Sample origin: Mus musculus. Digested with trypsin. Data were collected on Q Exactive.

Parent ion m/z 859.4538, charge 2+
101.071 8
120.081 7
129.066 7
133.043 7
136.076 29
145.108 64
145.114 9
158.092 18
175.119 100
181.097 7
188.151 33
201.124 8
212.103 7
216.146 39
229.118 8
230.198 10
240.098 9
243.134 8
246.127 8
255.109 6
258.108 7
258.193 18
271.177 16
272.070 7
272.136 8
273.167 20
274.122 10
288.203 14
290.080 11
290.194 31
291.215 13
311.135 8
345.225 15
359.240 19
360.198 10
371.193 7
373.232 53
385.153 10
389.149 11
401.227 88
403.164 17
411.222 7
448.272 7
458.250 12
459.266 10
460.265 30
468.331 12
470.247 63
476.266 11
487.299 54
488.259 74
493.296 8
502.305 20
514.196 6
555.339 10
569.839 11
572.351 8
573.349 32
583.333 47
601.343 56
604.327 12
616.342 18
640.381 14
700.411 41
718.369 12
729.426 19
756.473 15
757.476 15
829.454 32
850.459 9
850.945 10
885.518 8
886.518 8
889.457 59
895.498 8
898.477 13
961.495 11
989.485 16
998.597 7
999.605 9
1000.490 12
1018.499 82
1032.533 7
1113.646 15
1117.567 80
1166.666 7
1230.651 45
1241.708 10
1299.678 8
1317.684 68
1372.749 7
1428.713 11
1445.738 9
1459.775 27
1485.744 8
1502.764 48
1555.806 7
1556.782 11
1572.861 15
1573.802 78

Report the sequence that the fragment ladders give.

The uncharged mass of the precursor at m/z 859.4538 (2+) is 1716.893 Da.

y ladder, starting at 19.018 for water plus a proton, read from the C-terminus:
y1 175.119: +156.101 = R
y2 288.203: +113.084 = L/I
y3 359.240: +71.037 = A
y4 487.299: +128.059 = Q
y5 616.342: +129.043 = E
y6 729.426: +113.084 = L/I
y7 889.457: +160.031 = C(+57.02)
y8 1018.499: +129.042 = E
y9 1117.567: +99.068 = V
y10 1230.651: +113.084 = L/I
y11 1317.684: +87.033 = S
y12 1445.738: +128.054 = Q
y13 1502.764: +57.026 = G
Last y ion to MH+: 215.14 = A with the terminal +144.10

b series, N-terminal residue first, counted from a proton (1.007):
b1 216.146: +215.139 = A with the terminal +144.10
b2 273.167: +57.021 = G
b3 401.227: +128.060 = Q
b4 488.259: +87.032 = S
b5 601.343: +113.084 = L/I
b6 700.411: +99.068 = V
b7 829.454: +129.043 = E
b8 989.485: +160.031 = C(+57.02)

The match is [+144.1021]-AGQSLVEC[+57.0215]LEQALR (calculated mass 1716.895 Da). These steps cannot tell L from I.

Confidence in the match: secure, 99%
Annotation: immonium Q at 101.071, immonium C(cam) at 133.043, cleaved tag at 145.108, y1-NH3 at 158.092, y1 at 175.119, a1 at 188.151, internal SL at 201.124, b1 at 216.146, internal VE at 229.118, internal EQ-H2O at 240.098, internal LE at 243.134, internal C[+57.0215]L-CO at 246.127, internal EQ at 258.108, y2-NH3 at 271.177, internal EC[+57.0215]-H2O at 272.070, b2 at 273.167, internal C[+57.0215]L at 274.122, y2 at 288.203, internal EC[+57.0215] at 290.080, y3 at 359.240, internal LEQ at 371.193, a3 at 373.232, internal EC[+57.0215]L-H2O at 385.153, internal VEC[+57.0215] at 389.149, b3 at 401.227, internal EC[+57.0215]L at 403.164, a4 at 460.265, b4-H2O at 470.247, y4 at 487.299, b4 at 488.259, a5 at 573.349, b5-H2O at 583.333, b5 at 601.343, y5 at 616.342, b6 at 700.411, y6 at 729.426, b7 at 829.454, parent-NH3^2 at 850.945, y7 at 889.457, a8 at 961.495, b8 at 989.485, y8-H2O at 1000.490, y8 at 1018.499, y9 at 1117.567, y10 at 1230.651, y11-H2O at 1299.678, y11 at 1317.684, y12-NH3 at 1428.713, y12 at 1445.738, y13-NH3 at 1485.744, y13 at 1502.764